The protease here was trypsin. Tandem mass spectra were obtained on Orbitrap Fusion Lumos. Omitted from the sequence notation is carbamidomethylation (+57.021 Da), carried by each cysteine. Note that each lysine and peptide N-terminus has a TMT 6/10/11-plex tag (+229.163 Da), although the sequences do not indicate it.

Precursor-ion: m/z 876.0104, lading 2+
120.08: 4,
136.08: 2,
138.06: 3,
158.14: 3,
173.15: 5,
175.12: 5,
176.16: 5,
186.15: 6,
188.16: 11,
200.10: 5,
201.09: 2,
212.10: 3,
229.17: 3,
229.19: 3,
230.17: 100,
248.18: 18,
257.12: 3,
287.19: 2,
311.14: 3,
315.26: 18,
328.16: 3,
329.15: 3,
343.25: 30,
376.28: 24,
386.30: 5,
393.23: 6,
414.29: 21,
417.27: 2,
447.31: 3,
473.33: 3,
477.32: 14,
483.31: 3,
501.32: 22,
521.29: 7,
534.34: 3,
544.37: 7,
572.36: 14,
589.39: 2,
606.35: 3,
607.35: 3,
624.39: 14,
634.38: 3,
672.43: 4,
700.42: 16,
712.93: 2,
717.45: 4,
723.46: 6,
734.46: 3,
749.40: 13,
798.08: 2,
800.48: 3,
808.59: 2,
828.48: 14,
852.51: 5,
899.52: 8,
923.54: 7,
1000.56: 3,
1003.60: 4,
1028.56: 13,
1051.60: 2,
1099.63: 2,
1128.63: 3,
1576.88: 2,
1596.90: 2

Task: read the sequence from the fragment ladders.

At charge 2+, a precursor m/z of 876.0104 gives a neutral mass of 1750.006 Da.

y series (read from the C-terminus; start 19.018, water plus a proton):
y1 376.28: +357.26 = K(+229.16)
y2 477.32: +101.04 = T
y3 624.39: +147.07 = F
y4 723.46: +99.07 = V
y5 852.51: +129.05 = E
y6 923.54: +71.03 = A
y7 1051.60: +128.06 = Q
MH+ - last y ion: 699.41 = an unresolved gap

With a proton (1.007) as the starting point, the b ladder from the N-terminus reads:
b1 343.25: +342.24 = L/I with the terminal +229.16
b2 414.29: +71.04 = A
b3 501.32: +87.03 = S
b4 572.36: +71.04 = A
b5 700.42: +128.06 = Q
b6 828.48: +128.06 = Q
b7 899.52: +71.04 = A
b8 1028.56: +129.04 = E

Matched to LASAQQAEVFTK, 1750.003 Da calc. Telling L from I takes more than these masses.

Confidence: secure
Peak annotations:
mz,ion
376.28,y1
477.32,y2
624.39,y3
723.46,y4
852.51,y5
923.54,y6
1051.60,y7
343.25,b1
414.29,b2
501.32,b3
572.36,b4
700.42,b5
828.48,b6
899.52,b7
1028.56,b8
483.31,b3-H2O
315.26,a1
386.30,a2
473.33,a3
544.37,a4
672.43,a5
800.48,a6
1000.56,a8
200.10,int(AQ)
201.09,int(AE)
257.12,int(QQ)
311.14,int(QAE-H2O)
328.16,int(AQQ)
329.15,int(QAE)
120.08,immonium F
230.17,intact tag
Likely also present: YQLDPTASISAK/2 at m/z 876.50, with y2 447.31, b2 521.29, y3 534.34, b3 634.38, y5 734.46, b4 749.40, y8 1003.60